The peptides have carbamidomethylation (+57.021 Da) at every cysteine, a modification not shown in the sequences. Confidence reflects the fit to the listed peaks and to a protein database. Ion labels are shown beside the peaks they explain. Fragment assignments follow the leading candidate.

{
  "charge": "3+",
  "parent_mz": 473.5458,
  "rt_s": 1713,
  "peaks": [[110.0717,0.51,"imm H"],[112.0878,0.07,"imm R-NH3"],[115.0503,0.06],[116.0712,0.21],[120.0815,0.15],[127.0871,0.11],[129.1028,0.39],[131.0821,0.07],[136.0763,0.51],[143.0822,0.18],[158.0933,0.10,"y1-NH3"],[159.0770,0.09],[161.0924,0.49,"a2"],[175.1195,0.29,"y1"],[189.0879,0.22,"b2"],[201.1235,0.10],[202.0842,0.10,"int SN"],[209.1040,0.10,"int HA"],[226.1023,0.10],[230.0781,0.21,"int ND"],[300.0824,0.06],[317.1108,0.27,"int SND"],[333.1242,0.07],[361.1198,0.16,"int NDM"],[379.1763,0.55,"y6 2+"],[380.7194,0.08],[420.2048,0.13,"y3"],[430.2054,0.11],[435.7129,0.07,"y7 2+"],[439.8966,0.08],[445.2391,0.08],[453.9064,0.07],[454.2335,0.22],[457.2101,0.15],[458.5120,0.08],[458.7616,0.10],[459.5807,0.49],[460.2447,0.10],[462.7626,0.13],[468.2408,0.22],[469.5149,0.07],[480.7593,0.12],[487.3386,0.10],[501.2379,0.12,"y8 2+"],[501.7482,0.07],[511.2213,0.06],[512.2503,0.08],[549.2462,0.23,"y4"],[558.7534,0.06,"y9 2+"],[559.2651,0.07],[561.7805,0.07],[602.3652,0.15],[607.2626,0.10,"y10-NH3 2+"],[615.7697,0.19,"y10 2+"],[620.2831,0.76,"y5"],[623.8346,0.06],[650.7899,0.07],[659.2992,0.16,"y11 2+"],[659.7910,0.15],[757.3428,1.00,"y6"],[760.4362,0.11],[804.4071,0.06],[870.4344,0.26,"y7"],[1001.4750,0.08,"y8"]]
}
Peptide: TSNDMIHAENMR, probability 0.99
Formula: C55H91N19O21S2
Error: +5.4 ppm
Backbone bonds with an ion: 10 of 11
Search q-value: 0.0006
Protein match: Moesin (MSN, A0ABM5EVX4)
Protein positions: 542-553
Observed mass: 1417.616 Da
Residues the ladder does not order: N10-M11

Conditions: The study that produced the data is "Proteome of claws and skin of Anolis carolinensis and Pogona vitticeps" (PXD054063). The study's record names Anolis carolinensis and Pogona vitticeps. The study tests whether genes linked to claws (hair keratin homologs and epidermal differentiation complex genes EDYM1 and EDCCs) are expressed as proteins in lizard claws. Claws or claw-bearing toes and skin of the green anole and bearded dragon were compared by shotgun proteomics. Recorded for this sample: material: back skin. Digest: trypsin. Mass spectrometer Orbitrap Exploris 480, fragmentation HCD.